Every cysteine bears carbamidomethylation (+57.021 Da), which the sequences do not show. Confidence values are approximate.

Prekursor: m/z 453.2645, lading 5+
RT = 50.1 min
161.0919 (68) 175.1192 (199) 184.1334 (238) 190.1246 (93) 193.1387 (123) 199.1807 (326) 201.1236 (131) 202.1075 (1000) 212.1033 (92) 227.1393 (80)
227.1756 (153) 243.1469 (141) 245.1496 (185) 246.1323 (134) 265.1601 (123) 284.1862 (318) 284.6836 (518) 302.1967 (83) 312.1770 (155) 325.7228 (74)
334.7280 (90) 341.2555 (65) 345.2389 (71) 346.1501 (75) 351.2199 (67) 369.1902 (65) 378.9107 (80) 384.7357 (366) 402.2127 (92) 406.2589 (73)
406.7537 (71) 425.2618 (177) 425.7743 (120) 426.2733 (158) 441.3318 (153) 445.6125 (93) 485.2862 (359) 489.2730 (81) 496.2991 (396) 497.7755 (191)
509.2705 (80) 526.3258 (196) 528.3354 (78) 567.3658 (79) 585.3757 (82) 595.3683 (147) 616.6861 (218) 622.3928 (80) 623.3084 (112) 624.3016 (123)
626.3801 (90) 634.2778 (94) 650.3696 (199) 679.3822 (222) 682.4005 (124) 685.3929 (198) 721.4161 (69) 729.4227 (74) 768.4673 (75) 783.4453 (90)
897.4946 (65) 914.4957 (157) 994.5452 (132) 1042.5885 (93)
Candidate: ILSTLDREVLKPNTSVALHR - confident
Mods: none | Molecular formula: C99H172N30O30 | Bonds covered: 13 of 19 | Protein's organism: Ectocarpus siliculosus | Neutral mass: 2261.286 Da
Ion assignments: y1 +R 175.1192; y2 +H 312.1770; y3 +L 425.2618; y4 +A 496.2991; y5 +V 595.3683; y6 +S 682.4005; y7 +T 783.4453; y8 +N 897.4946; y9 +P 994.5452; y9²⁺ 497.7755; y16³⁺ 616.6861; y17³⁺ +T 650.3696; y18³⁺ +S 679.3822; b2 +IL 227.1756; b5 +STL 528.3354; a2 199.1807; internal-VLK 341.2555

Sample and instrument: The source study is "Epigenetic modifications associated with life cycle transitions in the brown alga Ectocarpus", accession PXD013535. The sample originates from Ectocarpus siliculosus. The sample: strain: Ec32; material: histones from isolated nuclei; extract: acid-extracted histones, SDS-PAGE gel band, protease digest. Proteolysis: trypsin. Setup: Q Exactive HF-X, HCD.